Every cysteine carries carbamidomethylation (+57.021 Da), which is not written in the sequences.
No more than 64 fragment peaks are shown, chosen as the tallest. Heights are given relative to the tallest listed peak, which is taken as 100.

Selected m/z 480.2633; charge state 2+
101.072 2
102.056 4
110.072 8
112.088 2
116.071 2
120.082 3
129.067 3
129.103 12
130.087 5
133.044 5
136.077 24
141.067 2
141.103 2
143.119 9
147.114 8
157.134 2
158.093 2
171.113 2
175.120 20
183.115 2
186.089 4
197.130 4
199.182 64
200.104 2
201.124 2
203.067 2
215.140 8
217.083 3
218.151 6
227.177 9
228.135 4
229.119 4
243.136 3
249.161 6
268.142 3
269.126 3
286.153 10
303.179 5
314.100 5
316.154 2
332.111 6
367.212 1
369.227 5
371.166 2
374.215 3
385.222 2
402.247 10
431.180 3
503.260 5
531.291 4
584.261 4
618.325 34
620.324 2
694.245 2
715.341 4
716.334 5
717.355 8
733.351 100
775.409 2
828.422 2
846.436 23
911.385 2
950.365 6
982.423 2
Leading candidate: IIDSEVQR
Match confidence: high
Modifications: none | Molecular formula: C40H70N12O15 | Monoisotopic mass: 958.5084 Da | Mass error: +3.8 ppm | Share of listed intensity explained: 65% | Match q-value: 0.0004 | Protein: M-AAA protease subunit (CAALFM_C200700WA, Q5AD10) | Residues: 761-768 | Organism: Candida albicans | Residues whose order the peaks leave open: none
Ions assigned:
101.072 2 immonium Q
102.056 4 immonium E
110.072 8 none
112.088 2 immonium R-NH3
116.071 2 none
120.082 3 none
129.067 3 none
129.103 12 none
130.087 5 none
133.044 5 none
136.077 24 none
141.067 2 none
141.103 2 none
143.119 9 none
147.114 8 none
157.134 2 none
158.093 2 y_1-NH3
171.113 2 none
175.120 20 y_1
183.115 2 none
186.089 4 none
197.130 4 none
199.182 64 a_2
200.104 2 none
201.124 2 ID-CO internal
203.067 2 DS internal
215.140 8 none
217.083 3 SE internal
218.151 6 none
227.177 9 b_2
228.135 4 VQ internal
229.119 4 ID internal
243.136 3 none
249.161 6 none
268.142 3 none
269.126 3 none
286.153 10 y_2-NH3
303.179 5 y_2
314.100 5 DSE-H2O internal
316.154 2 IDS internal
332.111 6 DSE internal
367.212 1 none
369.227 5 none
371.166 2 none
374.215 3 none
385.222 2 y_3-NH3
402.247 10 y_3
431.180 3 DSEV internal
503.260 5 none
531.291 4 y_4
584.261 4 none
618.325 34 y_5
620.324 2 none
694.245 2 none
715.341 4 y_6-H2O
716.334 5 none
717.355 8 none
733.351 100 y_6
775.409 2 none
828.422 2 y_7-H2O
846.436 23 y_7
911.385 2 none
950.365 6 none
982.423 2 none

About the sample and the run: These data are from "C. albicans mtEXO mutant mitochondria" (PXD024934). The sample under study is from Candida albicans. The protease here was trypsin. For these measurements the instrument was LTQ Orbitrap Elite and fragmentation was done by HCD.